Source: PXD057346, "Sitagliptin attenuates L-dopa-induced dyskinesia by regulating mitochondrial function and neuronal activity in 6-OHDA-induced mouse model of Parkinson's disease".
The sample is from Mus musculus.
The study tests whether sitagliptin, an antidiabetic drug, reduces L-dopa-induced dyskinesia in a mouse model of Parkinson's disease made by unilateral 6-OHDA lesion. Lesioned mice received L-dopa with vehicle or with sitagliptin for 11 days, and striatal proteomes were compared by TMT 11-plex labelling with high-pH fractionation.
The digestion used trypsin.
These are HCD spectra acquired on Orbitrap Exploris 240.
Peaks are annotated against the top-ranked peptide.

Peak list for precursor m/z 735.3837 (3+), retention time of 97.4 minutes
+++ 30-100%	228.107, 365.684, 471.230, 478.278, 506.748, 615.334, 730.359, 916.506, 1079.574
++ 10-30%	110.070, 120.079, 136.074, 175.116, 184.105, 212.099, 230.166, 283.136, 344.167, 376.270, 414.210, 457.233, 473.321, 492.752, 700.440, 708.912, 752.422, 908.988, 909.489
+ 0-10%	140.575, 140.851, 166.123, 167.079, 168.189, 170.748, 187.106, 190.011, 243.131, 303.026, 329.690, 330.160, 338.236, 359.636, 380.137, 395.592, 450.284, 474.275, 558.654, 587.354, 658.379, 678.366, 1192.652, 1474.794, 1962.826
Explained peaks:
175.116,y1
474.275,y3
587.354,y4
700.440,y5
916.506,y7
1079.574,y8
1192.652,y9
1474.794,y12
478.278,b2
615.334,b3
730.359,b4
365.684,b4²⁺
414.210,b5²⁺
471.230,b6²⁺
506.748,b7²⁺
344.167,y2-NH3
450.284,a2
184.105,int(PN-CO)
212.099,int(PN)
243.131,int(EL)
283.136,int(PNA)
330.160,int(SEL)
380.137,int(YSE)
110.070,immonium H
120.079,immonium F
136.074,immonium Y
230.166,cleaved tag
Top hit: [TMT6plex]-TFHDPNAIYSELILWR (99%)
Modifications: a TMT 6/10/11-plex tag on the N-terminus; Error: -15.2 ppm; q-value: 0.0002; From protein: DmX-like protein 2 (Dmxl2, Q8BPN8); Neutral mass: 2203.129 Da